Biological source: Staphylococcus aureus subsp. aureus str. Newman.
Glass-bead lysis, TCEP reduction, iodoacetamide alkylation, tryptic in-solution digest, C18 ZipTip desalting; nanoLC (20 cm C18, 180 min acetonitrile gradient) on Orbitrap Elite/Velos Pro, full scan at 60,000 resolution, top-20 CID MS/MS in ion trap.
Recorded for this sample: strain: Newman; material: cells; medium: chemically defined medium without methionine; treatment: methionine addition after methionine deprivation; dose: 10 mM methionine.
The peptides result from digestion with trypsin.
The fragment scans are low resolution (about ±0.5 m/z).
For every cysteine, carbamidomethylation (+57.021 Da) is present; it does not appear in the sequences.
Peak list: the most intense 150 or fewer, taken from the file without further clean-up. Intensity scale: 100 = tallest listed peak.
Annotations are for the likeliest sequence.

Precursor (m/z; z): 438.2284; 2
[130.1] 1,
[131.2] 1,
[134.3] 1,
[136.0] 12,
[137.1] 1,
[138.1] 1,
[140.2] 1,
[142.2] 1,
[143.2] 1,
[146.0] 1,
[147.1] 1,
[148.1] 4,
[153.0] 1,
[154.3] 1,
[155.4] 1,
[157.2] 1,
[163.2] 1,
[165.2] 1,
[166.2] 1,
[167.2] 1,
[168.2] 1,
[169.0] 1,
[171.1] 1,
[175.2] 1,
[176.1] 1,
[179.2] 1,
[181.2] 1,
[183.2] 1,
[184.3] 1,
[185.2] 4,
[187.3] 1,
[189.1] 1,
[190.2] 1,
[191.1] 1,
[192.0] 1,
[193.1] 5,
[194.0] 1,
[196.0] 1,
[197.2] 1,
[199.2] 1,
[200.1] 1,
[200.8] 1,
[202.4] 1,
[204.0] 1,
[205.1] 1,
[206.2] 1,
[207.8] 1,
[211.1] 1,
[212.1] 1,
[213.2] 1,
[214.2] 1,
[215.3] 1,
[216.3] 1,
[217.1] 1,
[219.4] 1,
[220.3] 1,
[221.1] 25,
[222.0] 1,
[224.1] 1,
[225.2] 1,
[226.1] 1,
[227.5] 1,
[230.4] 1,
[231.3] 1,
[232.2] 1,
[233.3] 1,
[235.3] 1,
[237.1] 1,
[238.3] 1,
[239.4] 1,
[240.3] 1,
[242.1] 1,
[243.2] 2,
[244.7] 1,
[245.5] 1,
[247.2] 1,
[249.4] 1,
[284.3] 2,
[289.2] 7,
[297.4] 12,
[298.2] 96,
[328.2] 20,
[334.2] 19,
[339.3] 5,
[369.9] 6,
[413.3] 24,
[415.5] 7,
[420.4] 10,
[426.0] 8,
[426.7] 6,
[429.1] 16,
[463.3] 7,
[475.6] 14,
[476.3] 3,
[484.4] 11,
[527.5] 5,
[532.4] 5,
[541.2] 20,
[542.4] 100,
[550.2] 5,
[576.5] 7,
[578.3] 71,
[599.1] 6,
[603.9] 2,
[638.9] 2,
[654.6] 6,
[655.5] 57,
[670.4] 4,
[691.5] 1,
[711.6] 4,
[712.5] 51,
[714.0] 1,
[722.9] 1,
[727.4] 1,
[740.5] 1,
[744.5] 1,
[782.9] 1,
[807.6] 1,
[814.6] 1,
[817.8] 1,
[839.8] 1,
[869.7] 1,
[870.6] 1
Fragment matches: 185.2 y1 +R(+10), 298.2 y2 +I, 413.3 y3 +D, 542.4 y4 +E, 655.5 y5 +I, 328.2 y5²⁺, 712.5 y6 +G, 221.1 b2 +YG, 334.2 b3 +I, 463.3 b4 +E, 578.3 b5 +D, 193.1 a2, 429.1 p-H2O²⁺
Assignment: YGIEDIR(+10)
Probability: 99%
Molecular formula: C32[13C]6H60N6[15N]4O13
Share of listed intensity explained: 72%